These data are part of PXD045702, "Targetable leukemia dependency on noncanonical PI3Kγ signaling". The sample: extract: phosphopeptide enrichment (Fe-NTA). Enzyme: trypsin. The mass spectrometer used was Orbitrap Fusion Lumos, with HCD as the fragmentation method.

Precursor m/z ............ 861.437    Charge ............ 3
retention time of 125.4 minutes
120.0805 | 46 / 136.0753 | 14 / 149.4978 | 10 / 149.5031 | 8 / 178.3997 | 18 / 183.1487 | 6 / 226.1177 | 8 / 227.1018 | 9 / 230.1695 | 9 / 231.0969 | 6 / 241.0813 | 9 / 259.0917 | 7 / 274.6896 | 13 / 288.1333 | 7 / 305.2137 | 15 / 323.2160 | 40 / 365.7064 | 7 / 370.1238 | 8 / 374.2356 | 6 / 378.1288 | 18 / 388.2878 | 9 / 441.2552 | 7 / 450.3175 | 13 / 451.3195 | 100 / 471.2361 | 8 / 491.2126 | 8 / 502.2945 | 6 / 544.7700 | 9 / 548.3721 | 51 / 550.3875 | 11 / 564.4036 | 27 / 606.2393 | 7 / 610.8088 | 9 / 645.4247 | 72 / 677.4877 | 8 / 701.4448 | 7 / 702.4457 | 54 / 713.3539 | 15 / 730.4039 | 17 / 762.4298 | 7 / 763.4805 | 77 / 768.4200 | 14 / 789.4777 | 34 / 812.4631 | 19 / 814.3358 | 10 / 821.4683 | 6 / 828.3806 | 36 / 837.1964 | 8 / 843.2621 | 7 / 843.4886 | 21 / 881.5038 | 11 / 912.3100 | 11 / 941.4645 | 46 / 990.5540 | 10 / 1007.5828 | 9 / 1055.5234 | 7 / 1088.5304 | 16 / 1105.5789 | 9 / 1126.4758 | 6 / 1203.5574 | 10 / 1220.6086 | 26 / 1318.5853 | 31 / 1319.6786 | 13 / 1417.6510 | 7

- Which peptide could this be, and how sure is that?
  (+304.21)-S(+79.97)QLDLFDDVGTFASGPPK(+304.21), 99%

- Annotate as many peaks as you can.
  451.3195 is y1, 645.4247 is y3, 702.4457 is y4, 548.3721 is y2, 120.0805 is imm. F, 941.4645 is b5, 323.2160 is y3(2+), 828.3806 is b4, 789.4777 is y5, 1318.5853 is b8, 1220.6086 is b8-H3PO4, 843.4886 is b5-H3PO4, 378.1288 is internal-FDD, 730.4039 is b4-H3PO4, 1088.5304 is b6, 305.2137 is tag ion, 713.3539 is b3, 1319.6786 is b9-H3PO4, 274.6896 is y2(2+), 1203.5574 is b7, 990.5540 is b6-H3PO4, 1007.5828 is y7, 1105.5789 is b7-H3PO4, 491.2126 is internal-DLFD, 1417.6510 is b9, 502.2945 is b2-H3PO4

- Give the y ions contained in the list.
  y1, y2, y3, y4, y5 and y7.

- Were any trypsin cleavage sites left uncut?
  None present.